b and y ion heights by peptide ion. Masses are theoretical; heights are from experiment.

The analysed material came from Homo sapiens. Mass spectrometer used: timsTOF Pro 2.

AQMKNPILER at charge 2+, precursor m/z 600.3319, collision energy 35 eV
417.25/83 <y3>; 573.28/64 <b5>; 627.38/100 <y5>; 741.43/72 <y6>; 869.52/43 <y7>
1000.56/44 <y8>; 1128.62/39 <y9>

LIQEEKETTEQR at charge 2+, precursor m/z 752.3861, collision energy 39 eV
303.18/60 <y2>; 484.28/67 <b4>; 634.32/67 <y5>; 763.36/71 <y6>; 891.45/100 <y7>
1020.50/22 <y8>; 1149.54/40 <y9>; 1277.60/36 <y10>

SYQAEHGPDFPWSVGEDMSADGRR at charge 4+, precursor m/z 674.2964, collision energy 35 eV
251.10/40 <b2>; 379.16/34 <b3>; 388.24/34 <y3>; 396.69/22 <y7++>; 450.20/19 <b4>
503.27/22 <y4>; 547.24/34 <y10++>; 566.74/33 <b10++>; 579.24/46 <b5>; 596.77/76 <y11++>
640.29/95 <y12++>; 716.30/59 <b6>; 733.33/53 <y13++>; 751.82/7 <b13++>; 773.32/47 <b7>
781.85/100 <y14++>; 792.38/28 <y7>; 855.39/37 <y15++>; 907.41/51 <y8>; 961.43/48 <y17++>
985.40/34 <b9>; 989.94/69 <y18++>; 1036.45/27 <y9>; 1058.47/24 <y19++>; 1132.47/69 <b10>

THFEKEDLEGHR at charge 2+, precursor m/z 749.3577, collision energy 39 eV
239.11/70 <b2>; 369.20/40 <y3>; 386.18/68 <b3>; 498.24/47 <y4>; 515.22/8 <b4>
611.33/100 <y5>; 643.32/32 <b5>; 726.35/68 <y6>; 772.36/54 <b6>; 855.40/52 <y7>
887.39/66 <b7>; 983.49/80 <y8>; 1000.47/38 <b8>; 1112.53/36 <y9>; 1129.52/16 <b9>
1259.60/66 <y10>; 1323.60/37 <b11>